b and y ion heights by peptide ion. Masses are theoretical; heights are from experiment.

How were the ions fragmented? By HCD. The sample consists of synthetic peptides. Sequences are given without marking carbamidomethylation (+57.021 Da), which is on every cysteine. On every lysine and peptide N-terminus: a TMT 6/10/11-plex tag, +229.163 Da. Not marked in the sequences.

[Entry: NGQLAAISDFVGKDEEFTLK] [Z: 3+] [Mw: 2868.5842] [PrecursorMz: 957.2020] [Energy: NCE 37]
|| m/z (Th) || rel_int || ion ||
|| 344.213 || 340 || b1 ||
|| 376.276 || 999 || y1 ||
|| 401.235 || 130 || b2 ||
|| 489.360 || 330 || y2 ||
|| 529.293 || 649 || b3 ||
|| 590.407 || 200 || y3 ||
|| 642.377 || 529 || b4 ||
|| 713.414 || 490 || b5 ||
|| 734.427 || 100 || y8 2+ ||
|| 737.476 || 200 || y4 ||
|| 762.937 || 420 || y9 2+ ||
|| 784.451 || 599 || b6 ||
|| 812.472 || 180 || y10 2+ ||
|| 866.518 || 260 || y5 ||
|| 880.509 || 160 || b13 2+ ||
|| 886.006 || 500 || y11 2+ ||
|| 897.536 || 350 || b7 ||
|| 938.022 || 290 || b14 2+ ||
|| 943.519 || 100 || y12 2+ ||
|| 987.035 || 120 || y13 2+ ||
|| 995.561 || 280 || y6 ||
|| 1067.065 || 120 || b16 2+ ||
|| 1079.096 || 210 || y15 2+ ||
|| 1099.594 || 410 || b9 ||
|| 1110.588 || 140 || y7 ||
|| 1114.614 || 110 || y16 2+ ||
|| 1171.156 || 160 || y17 2+ ||

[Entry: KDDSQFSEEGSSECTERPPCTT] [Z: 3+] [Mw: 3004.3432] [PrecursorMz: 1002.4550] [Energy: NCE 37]
|| m/z (Th) || rel_int || ion ||
|| 221.113 || 20 || y2 ||
|| 294.218 || 30 || b1 2+ ||
|| 351.731 || 310 || b2 2+ ||
|| 381.144 || 20 || y3 ||
|| 409.245 || 999 || b3 2+ ||
|| 452.761 || 170 || b4 2+ ||
|| 478.197 || 80 || y4 ||
|| 516.790 || 669 || b5 2+ ||
|| 575.249 || 599 || y5 ||
|| 587.428 || 60 || b1 ||
|| 590.324 || 380 || b6 2+ ||
|| 633.840 || 370 || b7 2+ ||
|| 698.361 || 410 || b8 2+ ||
|| 702.455 || 80 || b2 ||
|| 731.350 || 170 || y6 ||
|| 762.883 || 330 || b9 2+ ||
|| 791.393 || 190 || b10 2+ ||
|| 817.482 || 150 || b3 ||
|| 834.909 || 100 || b11 2+ ||
|| 860.393 || 120 || y7 ||
|| 878.426 || 50 || b12 2+ ||
|| 904.514 || 50 || b4 ||
|| 942.947 || 50 || b13 2+ ||
|| 961.441 || 110 || y8 ||
|| 1032.573 || 120 || b5 ||
|| 1121.471 || 170 || y9 ||
|| 1138.007 || 30 || b16 2+ ||
|| 1179.641 || 40 || b6 ||
|| 1216.058 || 50 || b17 2+ ||
|| 1250.514 || 90 || y10 ||
|| 1266.673 || 30 || b7 ||
|| 1337.546 || 110 || y11 ||
|| 1395.716 || 20 || b8 ||
|| 1424.578 || 80 || y12 ||
|| 1481.599 || 120 || y13 ||
|| 1524.758 || 10 || b9 ||
|| 1610.642 || 40 || y14 ||
|| 1826.717 || 20 || y16 ||

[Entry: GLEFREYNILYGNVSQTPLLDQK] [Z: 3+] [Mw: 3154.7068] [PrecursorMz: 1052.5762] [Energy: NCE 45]
|| m/z (Th) || rel_int || ion ||
|| 287.192 || 220 || b1 ||
|| 376.276 || 809 || y1 ||
|| 400.276 || 240 || b2 ||
|| 416.748 || 70 || b5 2+ ||
|| 504.334 || 999 || y2 ||
|| 529.318 || 539 || b3 ||
|| 562.801 || 70 || b7 2+ ||
|| 619.361 || 470 || y3 ||
|| 619.822 || 470 || b8 2+ ||
|| 676.364 || 500 || b9 2+ ||
|| 732.445 || 330 || y4 ||
|| 732.906 || 200 || b10 2+ ||
|| 814.438 || 100 || b11 2+ ||
|| 845.529 || 80 || y5 ||
|| 899.970 || 170 || b13 2+ ||
|| 942.582 || 290 || y6 ||
|| 961.530 || 60 || b6 ||
|| 1043.630 || 70 || y7 ||
|| 1107.573 || 160 || b17 2+ ||
|| 1238.637 || 200 || b8 ||
|| 1240.671 || 100 || y19 2+ ||
|| 1351.721 || 70 || b9 ||

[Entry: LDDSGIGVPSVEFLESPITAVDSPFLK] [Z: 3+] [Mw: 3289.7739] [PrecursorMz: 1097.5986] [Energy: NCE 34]
|| m/z (Th) || rel_int || ion ||
|| 343.254 || 40 || b1 ||
|| 376.276 || 240 || y1 ||
|| 458.281 || 50 || b2 ||
|| 489.360 || 100 || y2 ||
|| 573.308 || 110 || b3 ||
|| 636.428 || 30 || y3 ||
|| 660.340 || 30 || b4 ||
|| 717.362 || 80 || b5 ||
|| 733.481 || 340 || y4 ||
|| 820.513 || 330 || y5 ||
|| 830.446 || 140 || b6 ||
|| 887.467 || 390 || b7 ||
|| 935.540 || 280 || y6 ||
|| 986.536 || 999 || b8 ||
|| 1034.608 || 180 || y7 ||
|| 1083.588 || 10 || b9 ||
|| 1105.646 || 120 || y8 ||
|| 1170.620 || 40 || b10 ||
|| 1206.693 || 130 || y9 ||
|| 1269.689 || 60 || b11 ||
|| 1319.777 || 20 || y10 ||
|| 1398.731 || 130 || b12 ||
|| 1416.830 || 180 || y11 ||
|| 1503.862 || 60 || y12 ||
|| 1545.800 || 50 || b13 ||
|| 1632.905 || 30 || y13 ||
|| 1745.989 || 10 || y14 ||
|| 1874.958 || 10 || b16 ||

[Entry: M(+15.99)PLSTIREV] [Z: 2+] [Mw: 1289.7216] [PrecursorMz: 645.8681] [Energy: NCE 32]
|| m/z (Th) || rel_int || ion ||
|| 247.129 || 30 || y2 ||
|| 377.206 || 829 || b1 ||
|| 403.230 || 60 || y3 ||
|| 457.769 || 50 || y8 2+ ||
|| 516.314 || 60 || y4 ||
|| 522.807 || 240 || b7 2+ ||
|| 587.342 || 250 || b3 ||
|| 617.362 || 70 || y5 ||
|| 674.374 || 60 || b4 ||
|| 704.394 || 100 || y6 ||
|| 775.422 || 100 || b5 ||
|| 817.478 || 20 || y7 ||
|| 888.506 || 60 || b6 ||
|| 914.531 || 999 || y8 ||

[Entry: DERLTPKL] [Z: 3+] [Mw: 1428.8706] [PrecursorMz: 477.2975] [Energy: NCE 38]
|| m/z (Th) || rel_int || ion ||
|| 132.102 || 30 || y1 ||
|| 293.710 || 210 || y3 2+ ||
|| 315.674 || 470 || b3 2+ ||
|| 344.234 || 20 || y4 2+ ||
|| 345.197 || 999 || b1 ||
|| 372.216 || 40 || b4 2+ ||
|| 422.740 || 90 || b5 2+ ||
|| 474.240 || 130 || b2 ||
|| 478.826 || 150 || y6 2+ ||
|| 489.360 || 160 || y2 ||
|| 543.348 || 799 || y7 2+ ||
|| 586.413 || 529 || y3 ||
|| 687.460 || 80 || y4 ||
|| 800.544 || 40 || y5 ||
|| 844.473 || 10 || b5 ||

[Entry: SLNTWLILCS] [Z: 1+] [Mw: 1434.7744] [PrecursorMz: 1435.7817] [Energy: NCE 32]
|| m/z (Th) || rel_int || ion ||
|| 317.202 || 110 || b1 ||
|| 379.165 || 30 || y3 ||
|| 430.286 || 160 || b2 ||
|| 544.329 || 280 || b3 ||
|| 645.377 || 470 || b4 ||
|| 831.456 || 759 || b5 ||
|| 944.540 || 999 || b6 ||
|| 1057.624 || 500 || b7 ||
|| 1170.708 || 140 || b8 ||

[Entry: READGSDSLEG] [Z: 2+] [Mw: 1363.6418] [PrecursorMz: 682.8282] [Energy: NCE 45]
|| m/z (Th) || rel_int || ion ||
|| 205.082 || 40 || y2 ||
|| 379.703 || 40 || b5 2+ ||
|| 386.271 || 70 || b1 ||
|| 423.219 || 100 || b6 2+ ||
|| 480.733 || 999 || b7 2+ ||
|| 515.314 || 30 || b2 ||
|| 524.249 || 100 || b8 2+ ||
|| 580.791 || 20 || b9 2+ ||
|| 586.351 || 40 || b3 ||
|| 701.378 || 290 || b4 ||
|| 845.431 || 30 || b6 ||
|| 960.458 || 310 || b7 ||
|| 1047.490 || 60 || b8 ||